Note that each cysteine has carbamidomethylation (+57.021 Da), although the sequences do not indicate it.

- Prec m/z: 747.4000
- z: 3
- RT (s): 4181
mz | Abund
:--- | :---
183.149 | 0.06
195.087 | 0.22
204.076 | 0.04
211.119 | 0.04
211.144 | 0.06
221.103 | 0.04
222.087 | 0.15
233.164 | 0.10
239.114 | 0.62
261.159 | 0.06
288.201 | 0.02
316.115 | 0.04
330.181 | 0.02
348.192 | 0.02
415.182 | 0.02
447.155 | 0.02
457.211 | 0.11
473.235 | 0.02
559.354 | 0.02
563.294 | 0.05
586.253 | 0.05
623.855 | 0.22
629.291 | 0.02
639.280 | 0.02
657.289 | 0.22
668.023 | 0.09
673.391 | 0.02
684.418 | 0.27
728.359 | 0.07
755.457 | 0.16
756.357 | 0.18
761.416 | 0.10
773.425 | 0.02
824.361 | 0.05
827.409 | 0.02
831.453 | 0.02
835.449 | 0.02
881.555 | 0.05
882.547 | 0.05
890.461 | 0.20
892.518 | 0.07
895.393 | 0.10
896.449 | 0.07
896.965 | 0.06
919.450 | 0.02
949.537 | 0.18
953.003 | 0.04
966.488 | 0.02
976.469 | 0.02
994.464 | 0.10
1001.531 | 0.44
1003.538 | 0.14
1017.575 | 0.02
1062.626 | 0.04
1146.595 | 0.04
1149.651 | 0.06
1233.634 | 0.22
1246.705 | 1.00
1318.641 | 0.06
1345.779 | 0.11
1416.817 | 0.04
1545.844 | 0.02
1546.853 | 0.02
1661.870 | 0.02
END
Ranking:
1. THPLMDEAVPSLGHAPWILR [99%]
Mods: none; Precursor mass error: +9.4 ppm; Explained intensity: 72%; Protein's organism: Homo sapiens; Observed mass: 2239.178 Da
Interpreted peaks:
183.149	int PL-CO
195.087	int GH
211.119	a2
211.144	int PL
221.103	b2-H2O
239.114	b2
288.201	y2
316.115	int DEA
415.182	int DEAV
447.155	int MDEA
457.211	int PLMD
563.294	int PSLGHA
586.253	int PLMDE
623.855	y11^2+
657.289	int PLMDEA
668.023	y18^3+
673.391	y12^2+
684.418	y5
755.457	y6
773.425	y14^2+
824.361	b7
827.409	b16^2+
892.518	y7
895.393	b8
949.537	y8
953.003	y17^2+
994.464	b9
1001.531	y18^2+
1062.626	y9
1149.651	y10
1246.705	y11
1345.779	y12
1416.817	y13
1545.844	y14
1546.853	y14 isotope

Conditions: The sample was taken from Homo sapiens. Sample conditions: material: exosomes (extracellular vesicles) from AML blasts; clinical group: acute myeloid leukemia; method: LC-MS/MS, Q Exactive. Digestion enzyme: trypsin. Fragmentation was done with HCD.